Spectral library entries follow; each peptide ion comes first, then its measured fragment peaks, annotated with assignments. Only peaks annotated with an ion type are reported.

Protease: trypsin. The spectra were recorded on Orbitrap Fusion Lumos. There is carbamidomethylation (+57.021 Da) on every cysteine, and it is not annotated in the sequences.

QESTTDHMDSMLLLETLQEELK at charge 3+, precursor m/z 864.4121
- 101.071 / 15 [a1+]
- 104.052 / 15 [imm. M]
- 147.112 / 16 [y1+]
- 215.139 / 16 [internal-TL]
- 242.150 / 14 [internal-LQ]
- 243.134 / 15 [internal-LE]
- 258.108 / 28 [b2+]
- 260.196 / 27 [y2+]
- 371.230 / 15 [y3-H2O+]
- 387.153 / 16 [internal-QEE]
- 518.283 / 34 [y4+]
- 623.233 / 18 [b11-H2O++]
- 629.319 / 15 [y5-NH3+]
- 644.253 / 14 [b6-H2O+]
- 646.342 / 39 [y5+]
- 680.265 / 17 [b12-NH3++]
- 759.425 / 44 [y6+]
- 860.471 / 84 [y7+]
- 971.498 / 30 [y8-H2O+]
- 989.513 / 91 [y8+]
- 1027.377 / 30 [b9-H2O+]
- 1028.360 / 24 [b9-NH3+]
- 1102.593 / 93 [y9+]
- 1114.404 / 100 [b10-H2O+]
- 1215.696 / 14 [y10+]
- 1245.453 / 14 [b11-H2O+]
- 1246.442 / 62 [b11-NH3+]
- 1263.462 / 16 [b11+]
- 1359.527 / 38 [b12-NH3+]
- 1376.549 / 43 [b12+]
Probability: 99%

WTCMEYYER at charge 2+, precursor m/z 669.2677
- 133.043 / 12 [imm. C(cam)]
- 136.075 / 5 [imm. Y]
- 159.091 / 64 [imm. W]
- 175.119 / 26 [y1+]
- 260.138 / 11 [a2+]
- 262.086 / 5 [internal-TC]
- 288.133 / 9 [b2+]
- 304.161 / 8 [y2+]
- 421.120 / 7 [internal-CME]
- 430.155 / 5 [b3-H2O+]
- 467.224 / 18 [y3+]
- 630.286 / 41 [y4+]
- 741.321 / 8 [y5-H2O+]
- 759.328 / 43 [y5+]
- 890.369 / 51 [y6+]
- 1050.399 / 100 [y7+]
- 1151.446 / 56 [y8+]
Probability: 99%

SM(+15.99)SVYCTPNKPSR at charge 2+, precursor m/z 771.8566
- 136.075 / 4 [imm. Y]
- 171.076 / 9 [b2-CH4SO+]
- 175.118 / 6 [y1+]
- 212.103 / 3 [internal-PN]
- 235.074 / 28 [b2+]
- 258.107 / 10 [b3-CH4SO+]
- 304.094 / 18 [b3-H2O+]
- 322.104 / 15 [b3+]
- 340.199 / 9 [internal-PNK]
- 342.176 / 4 [y3-NH3+]
- 359.202 / 26 [y3+]
- 393.179 / 6 [a4+]
- 403.164 / 17 [b4-H2O+]
- 421.176 / 5 [b4+]
- 480.239 / 3 [y8++]
- 611.310 / 4 [y10++]
- 681.373 / 3 [y6-NH3+]
- 698.394 / 48 [y6+]
- 739.854 / 13 [precursor-CH4SO++]
- 799.439 / 21 [y7+]
- 959.471 / 56 [y8+]
- 1105.511 / 4 [y9-NH3+]
- 1122.531 / 100 [y9+]
- 1221.602 / 17 [y10+]
- 1308.635 / 40 [y11+]
Probability: 99%

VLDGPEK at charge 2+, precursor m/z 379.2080
- 127.086 / 8 [internal-GP-CO]
- 129.102 / 12 [y1-H2O+]
- 130.086 / 6 [y1-NH3+]
- 147.113 / 14 [y1+]
- 155.081 / 10 [internal-GP]
- 185.165 / 70 [a2+]
- 199.108 / 8 [internal-PE-CO]
- 213.160 / 10 [b2+]
- 227.102 / 18 [internal-PE]
- 258.144 / 9 [y2-H2O+]
- 270.108 / 13 [internal-DGP]
- 276.155 / 6 [y2+]
- 284.124 / 12 [internal-GPE]
- 355.198 / 6 [y3-H2O+]
- 373.208 / 32 [y3+]
- 399.150 / 9 [internal-DGPE]
- 412.219 / 6 [y4-H2O+]
- 430.229 / 100 [y4+]
- 527.246 / 8 [y5-H2O+]
- 528.233 / 9 [y5-NH3+]
- 545.256 / 74 [y5+]
- 640.330 / 7 [y6-H2O+]
- 658.340 / 49 [y6+]
Probability: 99%

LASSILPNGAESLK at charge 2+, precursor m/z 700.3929
- 147.113 / 3 [y1+]
- 157.133 / 12 [a2+]
- 185.128 / 15 [b2+]
- 227.176 / 4 [internal-IL]
- 254.149 / 4 [b3-H2O+]
- 270.144 / 12 [internal-SSI-H2O]
- 272.160 / 5 [b3+]
- 288.154 / 5 [internal-SSI]
- 331.196 / 2 [a4+]
- 340.160 / 3 [internal-PNGA]
- 341.181 / 15 [b4-H2O+]
- 347.227 / 3 [y3+]
- 359.191 / 7 [b4+]
- 444.281 / 9 [a5+]
- 454.266 / 9 [b5-H2O+]
- 469.202 / 9 [internal-PNGAE]
- 472.274 / 5 [b5+]
- 476.272 / 4 [y4+]
- 556.237 / 3 [internal-PNGAES]
- 604.335 / 6 [y6+]
- 718.373 / 5 [y7+]
- 797.408 / 3 [y8-H2O+]
- 798.393 / 3 [y8-NH3+]
- 815.424 / 100 [y8+]
- 928.508 / 41 [y9+]
- 1041.587 / 5 [y10+]
- 1128.617 / 6 [y11+]
- 1215.660 / 11 [y12+]
Probability: 99%

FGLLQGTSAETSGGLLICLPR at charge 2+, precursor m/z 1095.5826
- 120.081 / 6 [imm. F]
- 175.119 / 9 [y1+]
- 205.097 / 30 [b2+]
- 242.150 / 19 [internal-LQ]
- 255.144 / 13 [y2-NH3+]
- 272.171 / 30 [y2+]
- 284.197 / 7 [internal-GLL]
- 318.180 / 78 [b3+]
- 385.256 / 14 [y3+]
- 403.271 / 16 [a4+]
- 431.267 / 13 [b4+]
- 545.286 / 41 [y4+]
- 559.321 / 5 [b5+]
- 658.372 / 27 [y5+]
- 771.454 / 24 [y6+]
- 871.450 / 5 [y17-H2O++]
- 884.544 / 9 [y7+]
- 941.557 / 16 [y8+]
- 998.580 / 47 [y9+]
- 1085.611 / 60 [y10+]
- 1186.659 / 81 [y11+]
- 1297.683 / 9 [y12-H2O+]
- 1315.701 / 71 [y12+]
- 1386.739 / 56 [y13+]
- 1473.769 / 77 [y14+]
- 1574.816 / 26 [y15+]
- 1631.837 / 100 [y16+]
- 1742.887 / 6 [y17-NH3+]
- 1759.901 / 10 [y17+]
Probability: 99%